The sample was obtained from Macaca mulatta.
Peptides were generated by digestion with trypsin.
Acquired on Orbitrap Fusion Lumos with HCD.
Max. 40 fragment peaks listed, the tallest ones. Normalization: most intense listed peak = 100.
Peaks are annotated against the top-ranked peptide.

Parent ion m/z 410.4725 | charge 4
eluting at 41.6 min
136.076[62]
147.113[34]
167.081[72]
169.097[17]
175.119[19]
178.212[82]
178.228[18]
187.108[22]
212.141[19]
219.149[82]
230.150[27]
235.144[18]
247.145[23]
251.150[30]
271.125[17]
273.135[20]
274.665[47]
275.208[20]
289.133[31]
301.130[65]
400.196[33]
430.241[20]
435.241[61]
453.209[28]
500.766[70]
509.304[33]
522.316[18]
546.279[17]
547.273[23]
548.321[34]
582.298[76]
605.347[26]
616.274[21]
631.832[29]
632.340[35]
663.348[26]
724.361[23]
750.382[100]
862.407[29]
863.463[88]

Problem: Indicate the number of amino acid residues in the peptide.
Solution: Peptide length = 13 residues.

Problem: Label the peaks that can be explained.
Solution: 147.113 -> y1, 275.208 -> y2, 435.241 -> y3, 548.321 -> y4, 274.665 -> y4^2+, 663.348 -> y5, 750.382 -> y6, 863.463 -> y7, 500.766 -> y8^2+, 582.298 -> y9^2+, 631.832 -> y10^2+, 230.150 -> b2, 546.279 -> b9^2+, 212.141 -> b2-H2O, 219.149 -> int. FV-CO, 247.145 -> int. FV, 251.150 -> int. HL, 273.135 -> int. YH-CO, 289.133 -> int. C(cam)K, 301.130 -> int. YH, 400.196 -> int. VYH, 453.209 -> int. HLSD, 136.076 -> imm Y, 632.340 -> y10^2+ iso1

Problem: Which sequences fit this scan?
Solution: TKFVYHLSDLC(cam)KK
Assignment confidence: secure

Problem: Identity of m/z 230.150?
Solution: The ion b2 accounts for m/z 230.150: the first 2 residues (TK), charge 1+.

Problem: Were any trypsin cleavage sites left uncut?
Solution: 2, C-terminal to K2 and K12.

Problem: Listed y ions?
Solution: y1, y2, y3, y4, y5, y6, y7, y8, y9 and y10.

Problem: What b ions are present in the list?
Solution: b2 and b9.